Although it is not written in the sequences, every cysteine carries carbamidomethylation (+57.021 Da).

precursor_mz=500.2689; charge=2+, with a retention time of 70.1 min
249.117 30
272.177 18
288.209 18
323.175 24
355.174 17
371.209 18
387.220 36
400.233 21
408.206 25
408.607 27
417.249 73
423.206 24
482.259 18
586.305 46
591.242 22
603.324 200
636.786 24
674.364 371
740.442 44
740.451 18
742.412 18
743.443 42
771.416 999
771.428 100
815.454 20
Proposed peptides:
1) DLPAWLER (prob. 0.99)
Monoisotopic mass: 998.5185 Da
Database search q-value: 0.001
Order not fixed by the main ion series: D1-L2, L6-R8
Peak identities:
249.117 30 unassigned
272.177 18 unassigned
288.209 18 unassigned
323.175 24 unassigned
355.174 17 internal-PAW
371.209 18 internal-AWL
387.220 36 unassigned
400.233 21 unassigned
408.206 25 unassigned
408.607 27 unassigned
417.249 73 y3+
423.206 24 unassigned
482.259 18 unassigned
586.305 46 y4-NH3+
591.242 22 unassigned
603.324 200 y4+
636.786 24 unassigned
674.364 371 y5+
740.442 44 unassigned
740.451 18 unassigned
742.412 18 unassigned
743.443 42 unassigned
771.416 999 y6+
771.428 100 unassigned
815.454 20 unassigned

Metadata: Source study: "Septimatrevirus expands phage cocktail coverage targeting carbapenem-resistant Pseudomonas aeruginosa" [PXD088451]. The peptides come from proteins digested with trypsin. Tandem mass spectra were obtained on timsTOF HT.